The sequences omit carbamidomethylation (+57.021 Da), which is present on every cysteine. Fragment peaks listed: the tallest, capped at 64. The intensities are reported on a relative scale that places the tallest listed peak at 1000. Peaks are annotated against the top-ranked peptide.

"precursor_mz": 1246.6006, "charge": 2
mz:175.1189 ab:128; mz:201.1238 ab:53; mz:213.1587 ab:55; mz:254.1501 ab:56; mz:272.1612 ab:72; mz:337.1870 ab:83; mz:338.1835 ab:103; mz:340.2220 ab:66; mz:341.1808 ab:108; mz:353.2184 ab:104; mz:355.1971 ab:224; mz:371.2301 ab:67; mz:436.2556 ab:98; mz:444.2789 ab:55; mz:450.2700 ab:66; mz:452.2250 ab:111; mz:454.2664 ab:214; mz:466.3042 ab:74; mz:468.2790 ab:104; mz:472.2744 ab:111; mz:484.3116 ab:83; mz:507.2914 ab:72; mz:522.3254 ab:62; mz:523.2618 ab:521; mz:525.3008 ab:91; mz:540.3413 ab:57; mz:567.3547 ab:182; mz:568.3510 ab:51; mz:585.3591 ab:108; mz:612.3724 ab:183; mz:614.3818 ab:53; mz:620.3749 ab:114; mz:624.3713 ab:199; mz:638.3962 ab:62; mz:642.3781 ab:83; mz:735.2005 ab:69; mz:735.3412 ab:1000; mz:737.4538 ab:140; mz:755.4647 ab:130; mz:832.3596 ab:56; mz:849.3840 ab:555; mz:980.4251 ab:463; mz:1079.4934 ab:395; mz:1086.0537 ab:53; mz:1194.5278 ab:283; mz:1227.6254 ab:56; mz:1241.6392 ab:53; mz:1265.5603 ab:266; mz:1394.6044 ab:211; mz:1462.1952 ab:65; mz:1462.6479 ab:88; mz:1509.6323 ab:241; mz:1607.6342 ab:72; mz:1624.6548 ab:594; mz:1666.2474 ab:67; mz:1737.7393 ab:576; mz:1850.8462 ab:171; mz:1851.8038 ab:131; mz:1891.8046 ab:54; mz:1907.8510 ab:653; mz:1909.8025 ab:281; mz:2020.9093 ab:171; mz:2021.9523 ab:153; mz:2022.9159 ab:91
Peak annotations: y6 = 735.3412, y17 = 1907.8510, y14 = 1624.6548, y15 = 1737.7393, y7 = 849.3840, y4 = 523.2618, y8 = 980.4251, y9 = 1079.4934, y10 = 1194.5278, y11 = 1265.5603, y13 = 1509.6323, b5-H2O = 454.2664, y12 = 1394.6044, b7-H2O = 624.3713, b6-H2O = 567.3547, y18 = 2020.9093, y16 = 1850.8462, b8-H2O = 737.4538, b8 = 755.4647, y1 = 175.1189, y3 = 452.2250, b5 = 472.2744, b4-H2O = 341.1808, b6 = 585.3591, y2 = 338.1835, b7 = 642.3781, b3 = 272.1612, y14-NH3 = 1607.6342, internal-AVSL = 371.2301, y7-NH3 = 832.3596, b3-H2O = 254.1501, a5 = 444.2789, internal-SL = 201.1238
Best hit: TAVSLLGLLDDEADVMNPDANYR - firm, 99%
Formula: C106H170N28O39S
Monoisotopic mass: 2491.1901 Da
Mass error: -1.4 ppm
Intensity explained: 74%
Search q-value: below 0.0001
Protein match: Citrate synthase (BATR1942_12355, A0ABM5LZZ4)
Precursor neutral mass: 2491.187 Da
Residues whose order the peaks leave open: T1-V3, S4-L5, P18-D19

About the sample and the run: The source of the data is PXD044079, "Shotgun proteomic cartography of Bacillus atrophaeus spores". The sample under study is from Bacillus atrophaeus ATCC 9372. Spore proteins briefly migrated on SDS-PAGE, excised as a single band, trypsin digested, and analysed by LC-MS/MS on a Q Exactive HF. Digested with trypsin. Instrument | Q Exactive HF.